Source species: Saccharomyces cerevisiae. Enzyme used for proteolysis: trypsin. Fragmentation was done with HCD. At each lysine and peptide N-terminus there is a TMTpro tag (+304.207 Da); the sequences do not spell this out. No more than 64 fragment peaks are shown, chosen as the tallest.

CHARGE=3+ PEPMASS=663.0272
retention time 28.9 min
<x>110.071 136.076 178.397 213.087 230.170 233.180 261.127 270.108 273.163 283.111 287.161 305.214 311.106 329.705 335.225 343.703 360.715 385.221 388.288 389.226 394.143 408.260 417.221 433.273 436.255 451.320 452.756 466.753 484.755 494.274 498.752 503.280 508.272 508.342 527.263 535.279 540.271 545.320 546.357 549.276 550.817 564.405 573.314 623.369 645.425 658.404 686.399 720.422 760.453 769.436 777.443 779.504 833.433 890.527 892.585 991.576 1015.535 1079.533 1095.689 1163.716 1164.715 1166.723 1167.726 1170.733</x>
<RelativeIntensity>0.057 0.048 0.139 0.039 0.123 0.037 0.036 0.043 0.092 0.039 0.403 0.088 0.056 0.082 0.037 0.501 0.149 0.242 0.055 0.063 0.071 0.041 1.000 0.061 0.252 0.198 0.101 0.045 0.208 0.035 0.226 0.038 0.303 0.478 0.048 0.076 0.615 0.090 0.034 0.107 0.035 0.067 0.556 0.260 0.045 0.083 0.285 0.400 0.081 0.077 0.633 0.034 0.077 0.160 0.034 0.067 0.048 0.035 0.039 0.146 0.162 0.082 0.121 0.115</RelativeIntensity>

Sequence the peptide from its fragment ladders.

From precursor m/z 663.0272 and charge 3+, the neutral mass comes to 1986.060 Da.

For the y series, read from the C-terminus and start from water plus a proton (19.018):
y1 451.320: +432.302 = K(+304.21)
y2 508.342: +57.022 = G
y3 623.369: +115.027 = D
y4 720.422: +97.053 = P
y5 777.443: +57.021 = G
y6 890.527: +113.084 = L/I
y7 991.576: +101.049 = T
From the last y ion up to MH+: 995.49 = a stretch of undetermined residues

The b ladder begins at 1.007 (a proton) and is read from the N-terminus:
b1 436.255: +435.248 = M with the terminal +304.21
b2 573.314: +137.059 = H
b3 686.399: +113.085 = L/I
b4 833.433: +147.034 = M(+15.99)

Given the precursor mass, the b ion at 833.433 and the y ion at 991.576 break bonds that are 163.07 apart: Y

Sequence matched: MHLM[Oxidation]YTLGPDGK (theoretical mass 1986.056 Da). The steps do not tell L from I, so the letters chosen there are not shown by the ladders.

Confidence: 0.99
Annotated peaks: [(110.071, "imm(H)"), (136.076, "imm(Y)"), (213.087, "PD internal"), (261.127, "LM[Oxidation] internal"), (270.108, "GPD internal"), (283.111, "M[Oxidation]Y-CO internal"), (287.161, "b2²⁺"), (305.214, "cleaved tag"), (311.106, "M[Oxidation]Y internal"), (343.703, "b3²⁺"), (360.715, "y4²⁺"), (389.226, "y5²⁺"), (408.260, "a1"), (417.221, "b4²⁺"), (436.255, "b1"), (451.320, "y1"), (498.752, "b5²⁺"), (508.342, "y2"), (540.271, "b6-H2O²⁺"), (545.320, "a2"), (549.276, "b6²⁺"), (573.314, "b2"), (623.369, "y3"), (658.404, "a3"), (686.399, "b3"), (720.422, "y4"), (769.436, "b4-CH4SO"), (777.443, "y5"), (833.433, "b4"), (890.527, "y6"), (991.576, "y7"), (1079.533, "b6-H2O")]